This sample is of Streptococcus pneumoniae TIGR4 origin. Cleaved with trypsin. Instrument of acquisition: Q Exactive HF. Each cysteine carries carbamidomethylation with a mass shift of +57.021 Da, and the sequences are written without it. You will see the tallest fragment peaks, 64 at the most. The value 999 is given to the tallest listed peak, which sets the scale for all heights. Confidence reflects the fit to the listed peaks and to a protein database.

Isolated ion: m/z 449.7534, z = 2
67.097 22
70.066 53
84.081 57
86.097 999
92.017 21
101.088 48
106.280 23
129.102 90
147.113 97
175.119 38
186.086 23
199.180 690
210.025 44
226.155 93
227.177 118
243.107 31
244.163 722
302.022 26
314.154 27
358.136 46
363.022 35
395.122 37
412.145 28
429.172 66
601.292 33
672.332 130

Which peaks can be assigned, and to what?
147.11 [y1+]; 244.16 [y2+]; 601.29 [y5+]; 672.33 [y6+]; 227.18 [b2+]; 129.10 [y1-H2O+]; 226.16 [y2-H2O+]; 199.18 [a2+]; 186.09 [internal-AN]; 358.14 [internal-NQD]; 429.17 [internal-ANQD]; 70.07 [immonium P]; 84.08 [immonium K-NH3]; 86.10 [immonium L/I]

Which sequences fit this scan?
1. LIANQDPK	98%

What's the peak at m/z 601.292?
The annotation at m/z 601.292 is y5+, which stands for the last 5 residues (NQDPK), charge 1+.

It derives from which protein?
DNA-directed RNA polymerase subunit beta' (rpoC, Q97NQ8), residues 716 to 723.

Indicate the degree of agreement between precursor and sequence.
Error in ppm: +0.3 (calculated m/z 449.7533).